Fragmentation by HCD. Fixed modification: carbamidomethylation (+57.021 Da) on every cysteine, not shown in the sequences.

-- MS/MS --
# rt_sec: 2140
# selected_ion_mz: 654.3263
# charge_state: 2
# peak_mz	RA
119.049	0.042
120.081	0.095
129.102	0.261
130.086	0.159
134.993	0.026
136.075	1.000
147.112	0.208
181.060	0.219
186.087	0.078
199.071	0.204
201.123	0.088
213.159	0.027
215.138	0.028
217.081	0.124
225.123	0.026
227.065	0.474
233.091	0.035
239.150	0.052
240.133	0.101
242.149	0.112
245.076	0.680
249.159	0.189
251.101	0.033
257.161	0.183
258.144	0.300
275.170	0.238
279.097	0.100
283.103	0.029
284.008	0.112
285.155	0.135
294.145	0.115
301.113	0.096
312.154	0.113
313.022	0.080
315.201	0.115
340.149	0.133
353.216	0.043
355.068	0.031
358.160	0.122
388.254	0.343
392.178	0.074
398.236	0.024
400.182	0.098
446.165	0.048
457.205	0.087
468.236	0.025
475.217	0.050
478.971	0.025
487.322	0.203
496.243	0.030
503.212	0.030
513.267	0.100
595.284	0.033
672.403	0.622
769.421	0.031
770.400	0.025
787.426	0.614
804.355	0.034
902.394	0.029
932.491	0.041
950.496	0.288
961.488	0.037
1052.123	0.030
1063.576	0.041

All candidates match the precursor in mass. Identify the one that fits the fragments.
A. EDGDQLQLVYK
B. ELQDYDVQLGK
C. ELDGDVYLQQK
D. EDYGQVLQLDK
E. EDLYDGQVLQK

Answer: E, EDLYDGQVLQK.

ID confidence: very high, 99%
Annotation: 136.08 = Imm-Y | 245.08 = b2 | 672.40 = y6 | 787.43 = y7 | 227.07 = b2-H2O | 388.25 = y3 | 258.14 = y2-NH3 | 950.50 = y8 | 129.10 = y1-H2O | 275.17 = y2 | 147.11 = y1 | 487.32 = y4 | 257.16 = y2-H2O | 130.09 = y1-NH3 | 285.16 = internal GQV | 340.15 = b3-H2O | 217.08 = a2 | 358.16 = b3 | 242.15 = internal LQ | 279.10 = internal YD | 400.18 = internal DGQV | 301.11 = internal DGQ | 186.09 = internal GQ | 392.18 = internal DLY | 1063.58 = y9 | 251.10 = internal YD-CO | 769.42 = y7-H2O | 503.21 = b4-H2O | 902.39 = b8-H2O | 213.16 = internal VL | 770.40 = y7-NH3 | 398.24 = internal GQVL